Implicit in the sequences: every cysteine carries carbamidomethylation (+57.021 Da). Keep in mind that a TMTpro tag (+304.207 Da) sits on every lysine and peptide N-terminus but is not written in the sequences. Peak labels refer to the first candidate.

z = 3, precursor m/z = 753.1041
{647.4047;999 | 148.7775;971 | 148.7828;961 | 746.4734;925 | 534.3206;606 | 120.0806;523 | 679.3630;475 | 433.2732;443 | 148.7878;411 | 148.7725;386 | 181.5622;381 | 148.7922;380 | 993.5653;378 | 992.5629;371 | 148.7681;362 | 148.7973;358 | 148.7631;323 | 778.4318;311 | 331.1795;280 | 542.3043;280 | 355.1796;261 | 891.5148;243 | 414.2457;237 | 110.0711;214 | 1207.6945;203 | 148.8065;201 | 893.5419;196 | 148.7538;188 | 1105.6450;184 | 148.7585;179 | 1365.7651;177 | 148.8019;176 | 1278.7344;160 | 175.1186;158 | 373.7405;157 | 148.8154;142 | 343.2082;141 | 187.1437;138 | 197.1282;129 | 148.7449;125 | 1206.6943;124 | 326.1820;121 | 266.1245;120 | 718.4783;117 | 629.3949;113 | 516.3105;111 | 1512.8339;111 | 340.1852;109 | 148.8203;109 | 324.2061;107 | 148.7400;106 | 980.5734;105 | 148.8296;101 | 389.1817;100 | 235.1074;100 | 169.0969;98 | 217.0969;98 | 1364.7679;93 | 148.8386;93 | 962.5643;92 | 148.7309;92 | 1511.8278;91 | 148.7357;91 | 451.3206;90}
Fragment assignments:
- 175.1186: y(1) +R
- 343.2082: y(3) +PA
- 414.2457: y(4) +A
- 542.3043: y(5) +Q
- 679.3630: y(6) +H
- 340.1852: y(6)(2+)
- 778.4318: y(7) +V
- 891.5148: y(8) +L
- 992.5629: y(9) +T
- 1105.6450: y(10) +L
- 1206.6943: y(11) +T
- 1364.7679: y(13) +SA
- 1511.8278: y(14) +F
- 433.2732: b(1) +Q
- 534.3206: b(2) +T
- 647.4047: b(3) +L
- 746.4734: b(4) +V
- 893.5419: b(5) +F
- 980.5734: b(6) +S
- 326.1820: y(3)-NH3
- 516.3105: b(2)-H2O
- 629.3949: b(3)-H2O
- 962.5643: b(6)-H2O
- 718.4783: a(4)
- 169.0969: internal AP
- 217.0969: internal FS-H2O
- 235.1074: internal FS
- 266.1245: internal HQ
- 110.0711: imm H
- 120.0806: imm F
- 993.5653: y(9) M+1
- 1512.8339: y(14) M+1
Assignment: QTLVFSATLTLVHQAPAR [firm]
PTMs: only the fixed ones
Formula: C96[13C]7H170N26[15N]2O28
Calculated monoisotopic mass: 2256.2915 Da
Intensity explained: 51%
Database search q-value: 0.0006
From protein: ATP-dependent RNA helicase DDX24 (DDX24, Q9GZR7)
Residues: 502-519
Organism: Homo sapiens
Stretches of unproven order: P16-A17

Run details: Source species: Homo sapiens. Experimental condition: strain: HEK293T; material: cell lysate; extract: DBIA-labelled cysteine peptides, streptavidin enrichment. Protease: trypsin. MS/MS on Orbitrap Eclipse, fragmentation by HCD.